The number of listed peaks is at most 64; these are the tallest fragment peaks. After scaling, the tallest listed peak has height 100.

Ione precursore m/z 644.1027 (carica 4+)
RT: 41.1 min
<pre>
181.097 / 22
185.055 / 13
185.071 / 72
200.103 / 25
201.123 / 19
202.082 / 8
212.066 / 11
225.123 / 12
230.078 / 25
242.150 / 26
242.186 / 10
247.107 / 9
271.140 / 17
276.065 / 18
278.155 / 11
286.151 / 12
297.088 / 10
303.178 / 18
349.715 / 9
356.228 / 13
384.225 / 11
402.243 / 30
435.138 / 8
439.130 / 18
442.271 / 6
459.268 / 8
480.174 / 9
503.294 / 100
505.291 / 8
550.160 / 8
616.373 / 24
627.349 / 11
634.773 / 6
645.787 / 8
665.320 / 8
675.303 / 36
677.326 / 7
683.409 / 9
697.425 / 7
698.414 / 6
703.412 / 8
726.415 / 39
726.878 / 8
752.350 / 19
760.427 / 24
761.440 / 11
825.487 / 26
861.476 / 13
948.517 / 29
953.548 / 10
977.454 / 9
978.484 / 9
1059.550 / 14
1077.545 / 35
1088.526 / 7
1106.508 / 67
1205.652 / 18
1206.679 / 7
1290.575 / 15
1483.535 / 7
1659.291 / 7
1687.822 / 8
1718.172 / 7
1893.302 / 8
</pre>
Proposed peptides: {"GAAALKDVVQQSSLKESTGSLTVQR": 0.99}
Modifications: none
Theoretical neutral mass: 2572.3820 Da
Mass error: -0.1 ppm
Explained intensity: 46%
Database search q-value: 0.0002
Measured neutral mass: 2572.382 Da
Order not shown by the fragments: G1-A3, K6-D7, Q11-L14, Q24-R25
Annotation:
<pre>
181.097 / 22 [?]
185.055 / 13 [?]
185.071 / 72 [?]
200.103 / 25 [b3+]
201.123 / 19 [internal SL]
202.082 / 8 [?]
212.066 / 11 [?]
225.123 / 12 [?]
230.078 / 25 [?]
242.150 / 26 [?]
242.186 / 10 [internal LK]
247.107 / 9 [?]
271.140 / 17 [b4+]
276.065 / 18 [?]
278.155 / 11 [?]
286.151 / 12 [y2-NH3+]
297.088 / 10 [?]
303.178 / 18 [y2+]
349.715 / 9 [?]
356.228 / 13 [a5+]
384.225 / 11 [b5+]
402.243 / 30 [y3+]
435.138 / 8 [?]
439.130 / 18 [?]
442.271 / 6 [?]
459.268 / 8 [?]
480.174 / 9 [?]
503.294 / 100 [y4+]
505.291 / 8 [?]
550.160 / 8 [?]
616.373 / 24 [y5+]
627.349 / 11 [b7+]
634.773 / 6 [?]
645.787 / 8 [?]
665.320 / 8 [?]
675.303 / 36 [?]
677.326 / 7 [?]
683.409 / 9 [?]
697.425 / 7 [?]
698.414 / 6 [?]
703.412 / 8 [y6+]
726.415 / 39 [b8+]
726.878 / 8 [?]
752.350 / 19 [?]
760.427 / 24 [y7+]
761.440 / 11 [?]
825.487 / 26 [b9+]
861.476 / 13 [y8+]
948.517 / 29 [y9+]
953.548 / 10 [b10+]
977.454 / 9 [?]
978.484 / 9 [?]
1059.550 / 14 [y10-H2O+]
1077.545 / 35 [y10+]
1088.526 / 7 [?]
1106.508 / 67 [?]
1205.652 / 18 [y11+]
1206.679 / 7 [?]
1290.575 / 15 [?]
1483.535 / 7 [?]
1659.291 / 7 [?]
1687.822 / 8 [?]
1718.172 / 7 [?]
1893.302 / 8 [?]
</pre>

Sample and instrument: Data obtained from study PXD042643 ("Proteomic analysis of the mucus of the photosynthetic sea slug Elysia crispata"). organism=Elysia crispata. The sample: material: mucus; time: adult. Digestion of the proteins employed trypsin. Spectra from Q Exactive, fragmentation method HCD.